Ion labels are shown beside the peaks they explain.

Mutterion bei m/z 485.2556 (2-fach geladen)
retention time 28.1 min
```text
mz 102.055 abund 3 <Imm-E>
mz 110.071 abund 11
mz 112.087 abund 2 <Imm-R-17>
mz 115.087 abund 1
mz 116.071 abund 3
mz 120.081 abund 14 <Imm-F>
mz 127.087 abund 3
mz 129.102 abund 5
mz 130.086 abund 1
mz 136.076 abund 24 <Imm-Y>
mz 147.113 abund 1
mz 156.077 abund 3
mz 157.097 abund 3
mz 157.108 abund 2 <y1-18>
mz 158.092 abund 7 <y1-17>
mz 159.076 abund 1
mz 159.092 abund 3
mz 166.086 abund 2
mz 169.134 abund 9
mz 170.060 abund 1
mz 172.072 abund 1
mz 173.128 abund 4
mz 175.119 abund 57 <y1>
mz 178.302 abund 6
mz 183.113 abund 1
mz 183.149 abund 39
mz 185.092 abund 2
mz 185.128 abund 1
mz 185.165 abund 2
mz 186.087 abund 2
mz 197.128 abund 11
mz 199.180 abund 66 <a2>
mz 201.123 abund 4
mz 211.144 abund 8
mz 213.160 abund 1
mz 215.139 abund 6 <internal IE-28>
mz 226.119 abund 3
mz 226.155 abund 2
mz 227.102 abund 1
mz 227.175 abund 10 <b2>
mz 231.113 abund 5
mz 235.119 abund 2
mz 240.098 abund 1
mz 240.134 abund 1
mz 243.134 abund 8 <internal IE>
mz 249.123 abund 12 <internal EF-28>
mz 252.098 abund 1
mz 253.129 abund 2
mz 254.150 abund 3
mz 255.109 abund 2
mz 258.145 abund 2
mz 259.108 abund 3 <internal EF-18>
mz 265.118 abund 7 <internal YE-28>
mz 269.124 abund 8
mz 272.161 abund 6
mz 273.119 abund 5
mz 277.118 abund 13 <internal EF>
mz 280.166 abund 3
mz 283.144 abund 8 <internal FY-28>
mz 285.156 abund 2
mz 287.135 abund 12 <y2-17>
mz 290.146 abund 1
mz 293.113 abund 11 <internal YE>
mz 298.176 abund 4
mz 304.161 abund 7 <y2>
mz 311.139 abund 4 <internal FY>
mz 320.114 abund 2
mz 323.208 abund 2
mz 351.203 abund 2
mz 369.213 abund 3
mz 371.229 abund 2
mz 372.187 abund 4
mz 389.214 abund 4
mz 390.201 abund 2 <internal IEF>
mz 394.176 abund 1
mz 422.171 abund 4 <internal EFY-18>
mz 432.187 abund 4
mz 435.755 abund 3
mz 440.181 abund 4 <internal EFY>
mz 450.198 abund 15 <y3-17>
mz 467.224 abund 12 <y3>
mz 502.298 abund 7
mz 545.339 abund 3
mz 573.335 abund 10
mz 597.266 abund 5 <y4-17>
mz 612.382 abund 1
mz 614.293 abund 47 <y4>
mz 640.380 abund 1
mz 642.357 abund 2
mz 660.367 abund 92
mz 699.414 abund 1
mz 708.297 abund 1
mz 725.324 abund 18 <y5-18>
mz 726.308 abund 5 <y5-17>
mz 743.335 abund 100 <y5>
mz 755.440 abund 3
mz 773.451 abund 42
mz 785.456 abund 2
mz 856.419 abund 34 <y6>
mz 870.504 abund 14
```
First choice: IIEFYER
Match probability: 99%
Alternatives: none close
Chemical formula: C46H68N10O13 | Calculated mass: 968.4967 Da | Intensity explained: 57% | Backbone bonds with an ion: 6 of 6 | Protein: Uncharacterized protein (O3P69_015884, A0AAW0T7W8) | Protein's organism: Scylla paramamosain | Precursor neutral mass: 968.497 Da

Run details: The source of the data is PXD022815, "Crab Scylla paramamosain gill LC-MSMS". organism=Scylla paramamosain. The protease used was trypsin. The instrument was Orbitrap Fusion Lumos, and the fragmentation method was HCD.